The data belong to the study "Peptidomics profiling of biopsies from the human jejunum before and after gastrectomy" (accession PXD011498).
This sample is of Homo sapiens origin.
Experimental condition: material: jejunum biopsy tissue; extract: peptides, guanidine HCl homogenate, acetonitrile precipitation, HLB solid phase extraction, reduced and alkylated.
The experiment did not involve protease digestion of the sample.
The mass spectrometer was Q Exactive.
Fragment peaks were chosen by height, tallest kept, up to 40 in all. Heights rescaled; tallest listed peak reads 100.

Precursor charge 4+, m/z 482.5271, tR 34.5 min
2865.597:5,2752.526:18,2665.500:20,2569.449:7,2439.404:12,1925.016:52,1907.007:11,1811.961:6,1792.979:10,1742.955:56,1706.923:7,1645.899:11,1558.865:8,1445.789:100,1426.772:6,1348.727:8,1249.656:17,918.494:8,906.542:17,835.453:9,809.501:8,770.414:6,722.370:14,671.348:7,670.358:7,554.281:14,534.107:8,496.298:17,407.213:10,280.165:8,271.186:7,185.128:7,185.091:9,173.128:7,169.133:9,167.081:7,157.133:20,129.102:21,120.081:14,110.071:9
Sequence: ALPSLPVGSHAKVSSPQPR-(-0.98) (99%)
PTMs: amidation on the C-terminus
Molecular formula: C85H143N27O24
Monoisotopic mass: 1926.0799 Da
Matched intensity: 47%
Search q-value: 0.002
Precursor neutral mass: 1926.079 Da
Fragment annotation: 110.071 = immonium H | 157.133 = a2 | 167.081 = internal PS-H2O | 185.091 = internal PS | 185.128 = b2 | 271.186 = y2 | 496.298 = y4 | 670.358 = y6 | 1249.656 = y12 | 1348.727 = y13 | 1445.789 = y14 | 1558.865 = y15 | 1645.899 = y16 | 1742.955 = y17